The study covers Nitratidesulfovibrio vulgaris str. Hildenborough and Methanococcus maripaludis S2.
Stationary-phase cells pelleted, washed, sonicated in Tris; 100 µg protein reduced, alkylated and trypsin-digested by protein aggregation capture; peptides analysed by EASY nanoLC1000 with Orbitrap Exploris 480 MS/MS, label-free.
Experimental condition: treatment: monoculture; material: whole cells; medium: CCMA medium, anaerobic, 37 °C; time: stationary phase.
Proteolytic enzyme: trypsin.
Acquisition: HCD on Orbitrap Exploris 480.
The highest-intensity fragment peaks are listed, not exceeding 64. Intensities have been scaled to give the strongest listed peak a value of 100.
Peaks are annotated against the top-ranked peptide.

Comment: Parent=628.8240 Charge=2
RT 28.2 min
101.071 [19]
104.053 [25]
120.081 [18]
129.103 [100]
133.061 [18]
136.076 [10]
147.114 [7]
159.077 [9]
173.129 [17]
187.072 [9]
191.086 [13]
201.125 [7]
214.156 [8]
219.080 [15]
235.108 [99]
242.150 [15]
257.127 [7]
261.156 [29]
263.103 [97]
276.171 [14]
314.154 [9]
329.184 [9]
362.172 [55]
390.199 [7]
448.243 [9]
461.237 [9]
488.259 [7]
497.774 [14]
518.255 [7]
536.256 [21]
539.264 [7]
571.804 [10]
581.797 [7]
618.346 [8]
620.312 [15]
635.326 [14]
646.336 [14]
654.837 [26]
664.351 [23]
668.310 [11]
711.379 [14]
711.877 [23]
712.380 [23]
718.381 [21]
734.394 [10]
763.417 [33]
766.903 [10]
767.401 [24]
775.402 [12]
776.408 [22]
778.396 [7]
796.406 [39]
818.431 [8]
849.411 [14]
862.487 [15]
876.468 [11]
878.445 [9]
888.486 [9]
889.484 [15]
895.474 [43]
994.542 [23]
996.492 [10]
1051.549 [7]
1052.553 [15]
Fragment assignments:
| m/z | ion |
|---|---|
| 133.061 | y1 +N |
| 261.156 | y2 +K |
| 539.264 | y4 +MF |
| 668.310 | y5 +E |
| 796.406 | y6 +K |
| 895.474 | y7 +V |
| 448.243 | y7^2 |
| 994.542 | y8 +V |
| 497.774 | y8^2 |
| 263.103 | b2 +DF |
| 362.172 | b3 +V |
| 461.237 | b4 +V |
| 718.381 | b6 +KE |
| 996.492 | b8 +MF |
| 778.396 | y6-H2O |
| 878.445 | y7-NH3 |
| 235.108 | a2 |
| 620.312 | parent-NH3^2 |
| 276.171 | int FK |
| 536.256 | int KEMF |
| 104.053 | imm(M) |
| 120.081 | imm(F) |
Putative peptide: DFVVKEMFKN
Estimated probability: 99%
Calculated monoisotopic mass: 1255.6271 Da; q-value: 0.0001; Source protein: Hydrogenase expression/formation protein related (MMP0291, Q6M0H9); Organism: Methanococcus maripaludis; Measured neutral mass: 1255.633 Da
Further peaks fit a co-eluting peptide: MSIQLGAQYLEKQEGGK/3 at m/z 627.33, with y1 147.114, b2 219.080, y4 390.199, y5 518.255, y8 888.486, y9 1051.549